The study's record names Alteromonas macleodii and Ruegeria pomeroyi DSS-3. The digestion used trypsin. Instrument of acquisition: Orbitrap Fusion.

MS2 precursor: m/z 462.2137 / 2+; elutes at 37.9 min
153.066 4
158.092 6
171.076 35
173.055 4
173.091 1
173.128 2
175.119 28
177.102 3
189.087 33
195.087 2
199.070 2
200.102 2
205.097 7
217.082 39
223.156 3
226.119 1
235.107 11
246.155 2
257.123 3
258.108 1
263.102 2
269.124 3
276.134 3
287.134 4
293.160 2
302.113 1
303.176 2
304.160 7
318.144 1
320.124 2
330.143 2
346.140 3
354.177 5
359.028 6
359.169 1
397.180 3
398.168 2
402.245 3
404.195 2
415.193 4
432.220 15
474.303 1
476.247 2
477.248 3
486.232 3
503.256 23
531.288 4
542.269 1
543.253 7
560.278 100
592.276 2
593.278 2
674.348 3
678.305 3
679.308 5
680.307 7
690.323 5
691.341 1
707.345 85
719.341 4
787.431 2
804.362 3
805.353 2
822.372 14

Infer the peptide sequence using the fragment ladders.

The precursor sits at m/z 462.2137 with charge 2+, so the neutral mass is 922.413 Da.

y series, C-terminal end first, starting from the mass of water plus a proton (19.018):
y1 175.119: +156.101 = R
y2 304.160: +129.041 = E
y3 432.220: +128.060 = Q
y4 503.256: +71.036 = A
y5 560.278: +57.022 = G
y6 707.345: +147.067 = F
y7 822.372: +115.027 = D
Last y ion to whole peptide (MH+): 101.05 = T

The match is TDFGAQER (calculated mass 922.414 Da).

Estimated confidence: 0.99
Ion assignments: {"158.092": "y1-NH3", "175.119": "y1", "177.102": "internal FG-CO", "189.087": "a2", "199.070": "b2-H2O", "200.102": "internal AQ", "205.097": "internal FG", "217.082": "b2", "235.107": "internal DF-CO", "257.123": "internal GAQ", "258.108": "internal QE", "263.102": "internal DF", "276.134": "internal FGA", "287.134": "y2-NH3", "304.160": "y2", "320.124": "internal DFG", "346.140": "b3-H2O", "354.177": "y6(2+)", "404.195": "internal FGAQ", "415.193": "y3-NH3", "432.220": "y3", "486.232": "y4-NH3", "503.256": "y4", "542.269": "y5-H2O", "543.253": "y5-NH3", "560.278": "y5", "690.323": "y6-NH3", "707.345": "y6", "804.362": "y7-H2O", "805.353": "y7-NH3", "822.372": "y7"}